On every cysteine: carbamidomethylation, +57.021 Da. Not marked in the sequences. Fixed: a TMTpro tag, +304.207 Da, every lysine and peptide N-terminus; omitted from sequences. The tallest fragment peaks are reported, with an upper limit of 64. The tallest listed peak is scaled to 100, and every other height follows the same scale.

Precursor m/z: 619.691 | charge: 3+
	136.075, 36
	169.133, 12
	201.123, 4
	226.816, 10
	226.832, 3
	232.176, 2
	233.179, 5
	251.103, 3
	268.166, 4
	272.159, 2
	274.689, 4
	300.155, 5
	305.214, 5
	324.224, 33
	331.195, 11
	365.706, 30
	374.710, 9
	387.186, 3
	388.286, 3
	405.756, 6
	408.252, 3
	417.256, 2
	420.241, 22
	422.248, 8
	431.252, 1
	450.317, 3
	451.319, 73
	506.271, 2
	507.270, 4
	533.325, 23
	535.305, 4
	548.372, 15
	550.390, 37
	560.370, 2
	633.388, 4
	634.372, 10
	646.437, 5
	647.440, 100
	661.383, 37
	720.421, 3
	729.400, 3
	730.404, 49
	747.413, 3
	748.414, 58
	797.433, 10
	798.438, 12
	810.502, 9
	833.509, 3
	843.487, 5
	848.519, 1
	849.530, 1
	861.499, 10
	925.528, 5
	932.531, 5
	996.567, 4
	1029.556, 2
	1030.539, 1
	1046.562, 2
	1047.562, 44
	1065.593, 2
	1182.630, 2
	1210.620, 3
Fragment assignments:
136.075: imm Y
201.123: int SI
272.159: int SIA
300.155: int IAD
305.214: cleaved tag
324.224: y3(2+)
387.186: int SIAD
405.756: y4(2+)
420.241: b1
451.319: y1
533.325: b2
550.390: y2
633.388: a3
647.440: y3
661.383: b3
720.421: a4
730.404: b4-18
748.414: b4
810.502: y4
833.509: a5
843.487: b5-18
861.499: b5
925.528: y5
932.531: b6
996.567: y6
1029.556: b7-18
1030.539: b7-17
1047.562: b7
1182.630: a8
1210.620: b8
Interpretation: DLQSIADYPVK
Certainty: 99%
Alternatives: none
Mods: only the fixed ones; Chemical formula: C72[13C]14H139N15[15N]4O25; Monoisotopic mass: 1856.0541 Da; Matched intensity: 76%; Neutral mass: 1856.051 Da; Order not shown by the fragments: none

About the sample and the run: Protease for the digest: trypsin. Data were collected on Orbitrap Fusion Lumos.